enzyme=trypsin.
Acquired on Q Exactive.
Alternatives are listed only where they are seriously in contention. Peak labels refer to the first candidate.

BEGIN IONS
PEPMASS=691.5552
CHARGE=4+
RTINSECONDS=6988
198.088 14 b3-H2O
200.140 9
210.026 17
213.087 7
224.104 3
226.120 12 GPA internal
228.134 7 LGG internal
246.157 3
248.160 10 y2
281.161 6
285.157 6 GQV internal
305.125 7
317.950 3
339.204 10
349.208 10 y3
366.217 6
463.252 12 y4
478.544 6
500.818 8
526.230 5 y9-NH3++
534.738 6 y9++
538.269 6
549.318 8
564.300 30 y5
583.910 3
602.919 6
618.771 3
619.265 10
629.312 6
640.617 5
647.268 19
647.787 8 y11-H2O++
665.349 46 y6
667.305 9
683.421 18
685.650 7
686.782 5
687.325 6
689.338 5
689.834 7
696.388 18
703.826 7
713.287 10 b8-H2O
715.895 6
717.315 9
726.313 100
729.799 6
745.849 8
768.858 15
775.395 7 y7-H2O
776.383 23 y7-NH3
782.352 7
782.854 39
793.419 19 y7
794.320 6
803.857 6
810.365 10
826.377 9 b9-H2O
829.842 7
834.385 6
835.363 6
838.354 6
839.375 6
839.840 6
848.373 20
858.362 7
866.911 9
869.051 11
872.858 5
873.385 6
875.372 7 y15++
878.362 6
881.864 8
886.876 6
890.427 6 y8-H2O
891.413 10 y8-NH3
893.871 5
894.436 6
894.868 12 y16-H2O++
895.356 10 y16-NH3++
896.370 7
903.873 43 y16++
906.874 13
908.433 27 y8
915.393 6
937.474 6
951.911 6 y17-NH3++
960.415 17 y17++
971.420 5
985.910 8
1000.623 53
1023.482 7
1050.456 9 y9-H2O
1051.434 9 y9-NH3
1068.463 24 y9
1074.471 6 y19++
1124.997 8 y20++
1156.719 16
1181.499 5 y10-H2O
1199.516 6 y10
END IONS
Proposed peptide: GTGPAMTDLLGGQVDIMC[Carbamidomethyl]DQTTNTTK with a calcium ion in place of two protons (+37.947 Da); the site is not settled
ID confidence: good